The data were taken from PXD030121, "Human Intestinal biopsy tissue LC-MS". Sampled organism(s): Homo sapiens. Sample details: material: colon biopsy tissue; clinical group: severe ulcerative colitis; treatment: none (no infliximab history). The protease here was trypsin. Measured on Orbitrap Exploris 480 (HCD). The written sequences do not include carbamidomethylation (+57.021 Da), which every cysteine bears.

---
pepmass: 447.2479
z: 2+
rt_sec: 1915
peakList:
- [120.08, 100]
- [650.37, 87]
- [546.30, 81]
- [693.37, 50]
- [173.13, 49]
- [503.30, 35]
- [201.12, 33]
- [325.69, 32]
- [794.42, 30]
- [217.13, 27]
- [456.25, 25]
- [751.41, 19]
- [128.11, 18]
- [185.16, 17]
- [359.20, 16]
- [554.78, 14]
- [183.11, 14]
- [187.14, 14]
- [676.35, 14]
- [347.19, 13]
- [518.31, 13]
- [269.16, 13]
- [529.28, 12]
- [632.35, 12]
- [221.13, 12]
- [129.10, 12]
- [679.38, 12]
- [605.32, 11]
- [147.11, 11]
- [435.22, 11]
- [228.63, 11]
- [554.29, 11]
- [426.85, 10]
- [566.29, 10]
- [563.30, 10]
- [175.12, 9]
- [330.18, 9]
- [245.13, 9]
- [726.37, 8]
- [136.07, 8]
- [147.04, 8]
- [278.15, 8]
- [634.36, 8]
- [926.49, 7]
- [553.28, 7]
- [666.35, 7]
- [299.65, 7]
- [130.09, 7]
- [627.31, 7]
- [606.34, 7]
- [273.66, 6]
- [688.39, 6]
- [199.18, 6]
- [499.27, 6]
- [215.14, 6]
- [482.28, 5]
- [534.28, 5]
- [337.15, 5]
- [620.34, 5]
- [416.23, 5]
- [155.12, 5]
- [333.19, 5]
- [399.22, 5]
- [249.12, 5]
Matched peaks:
147.11,y(1)
278.15,y(2)
546.30,y(4)
273.66,y(4)^2+
693.37,y(5)
347.19,y(5)^2+
794.42,y(6)
201.12,b(2)
129.10,y(1)-H2O
130.09,y(1)-NH3
529.28,y(4)-NH3
676.35,y(5)-NH3
183.11,b(2)-H2O
330.18,b(3)-H2O
173.13,a(2)
217.13,int(FP-CO)
221.13,int(TF-CO)
245.13,int(FP)
249.12,int(TF)
269.16,int(PK[Carbamyl])
416.23,int(FPK[Carbamyl])
120.08,immonium F
Shortlist:
#1 VTFPK[Carbamyl]MK | 90%
PTMs: carbamylation on K5
Share of listed intensity explained: 49%
Backbone bonds with an ion: 5 of 6
Protein match: Neuroblast differentiation-associated protein AHNAK (AHNAK, Q09666)
Residues: 5656-5662
Organism: Homo sapiens
Order not shown by the fragments: P4-K5